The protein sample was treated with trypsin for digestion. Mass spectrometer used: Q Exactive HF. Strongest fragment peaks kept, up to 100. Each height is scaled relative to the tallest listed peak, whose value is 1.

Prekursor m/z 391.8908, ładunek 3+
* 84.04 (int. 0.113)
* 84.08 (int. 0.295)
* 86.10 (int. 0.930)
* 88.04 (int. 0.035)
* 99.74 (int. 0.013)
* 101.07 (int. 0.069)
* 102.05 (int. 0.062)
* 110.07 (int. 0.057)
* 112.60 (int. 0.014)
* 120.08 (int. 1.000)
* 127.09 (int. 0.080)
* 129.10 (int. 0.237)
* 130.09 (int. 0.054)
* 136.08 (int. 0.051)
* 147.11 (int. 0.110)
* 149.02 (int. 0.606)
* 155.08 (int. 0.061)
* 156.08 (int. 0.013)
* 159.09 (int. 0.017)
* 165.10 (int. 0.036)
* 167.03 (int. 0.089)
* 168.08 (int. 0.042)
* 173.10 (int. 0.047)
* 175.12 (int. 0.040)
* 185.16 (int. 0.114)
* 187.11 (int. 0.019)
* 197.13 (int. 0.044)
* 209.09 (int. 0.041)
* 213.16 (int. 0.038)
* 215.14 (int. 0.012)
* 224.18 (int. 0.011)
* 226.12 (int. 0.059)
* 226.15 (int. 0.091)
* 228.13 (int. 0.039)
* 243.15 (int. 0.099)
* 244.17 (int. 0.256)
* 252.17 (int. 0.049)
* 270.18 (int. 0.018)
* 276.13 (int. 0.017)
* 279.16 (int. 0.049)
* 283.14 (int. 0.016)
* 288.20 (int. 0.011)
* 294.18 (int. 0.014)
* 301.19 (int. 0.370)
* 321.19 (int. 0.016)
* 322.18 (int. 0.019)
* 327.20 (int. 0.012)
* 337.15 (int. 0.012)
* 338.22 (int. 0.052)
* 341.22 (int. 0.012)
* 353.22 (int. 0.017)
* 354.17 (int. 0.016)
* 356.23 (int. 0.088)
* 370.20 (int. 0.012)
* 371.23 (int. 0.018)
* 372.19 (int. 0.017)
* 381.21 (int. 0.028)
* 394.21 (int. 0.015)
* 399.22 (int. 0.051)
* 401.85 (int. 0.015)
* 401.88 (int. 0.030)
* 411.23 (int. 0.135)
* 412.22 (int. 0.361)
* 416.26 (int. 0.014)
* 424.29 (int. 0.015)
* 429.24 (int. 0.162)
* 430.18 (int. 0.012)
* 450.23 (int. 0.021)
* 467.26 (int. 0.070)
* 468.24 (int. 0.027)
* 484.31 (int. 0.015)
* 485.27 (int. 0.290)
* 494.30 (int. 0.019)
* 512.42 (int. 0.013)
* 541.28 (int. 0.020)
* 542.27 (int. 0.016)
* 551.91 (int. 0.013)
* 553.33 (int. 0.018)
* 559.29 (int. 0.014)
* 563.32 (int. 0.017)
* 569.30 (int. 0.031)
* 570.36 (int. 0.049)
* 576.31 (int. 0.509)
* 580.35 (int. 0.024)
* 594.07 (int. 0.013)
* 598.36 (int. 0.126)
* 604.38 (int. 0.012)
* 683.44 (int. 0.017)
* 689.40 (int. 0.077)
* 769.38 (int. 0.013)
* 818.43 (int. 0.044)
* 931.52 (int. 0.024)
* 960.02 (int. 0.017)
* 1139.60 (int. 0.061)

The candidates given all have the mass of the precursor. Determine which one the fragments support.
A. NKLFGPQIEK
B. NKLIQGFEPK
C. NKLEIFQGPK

NKLEIFQGPK, option C. Matched b and y fragment ions: 5 for A, 7 for B and 12 for C.

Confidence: almost certain
Identified fragments: 84.04 [imm E-H2O], 84.08 [imm K-NH3], 86.10 [imm L/I], 101.07 [imm Q], 102.05 [imm E], 120.08 [imm F], 127.09 [internal GP-CO], 129.10 [y1-H2O], 130.09 [y1-NH3], 147.11 [y1], 155.08 [internal GP], 226.12 [b2-NH3], 226.15 [y2-H2O], 243.15 [b2], 244.17 [y2], 276.13 [internal FQ], 283.14 [internal QGP], 301.19 [y3], 338.22 [b3-H2O], 353.22 [internal KLE-H2O], 356.23 [b3], 371.23 [internal KLE], 411.23 [y4-H2O], 412.22 [y4-NH3], 429.24 [y4], 467.26 [b4-H2O], 468.24 [b4-NH3], 484.31 [internal KLEI], 485.27 [b4], 559.29 [y5-NH3], 570.36 [a5], 576.31 [y5], 580.35 [b5-H2O], 598.36 [b5], 689.40 [y6], 818.43 [y7], 931.52 [y8]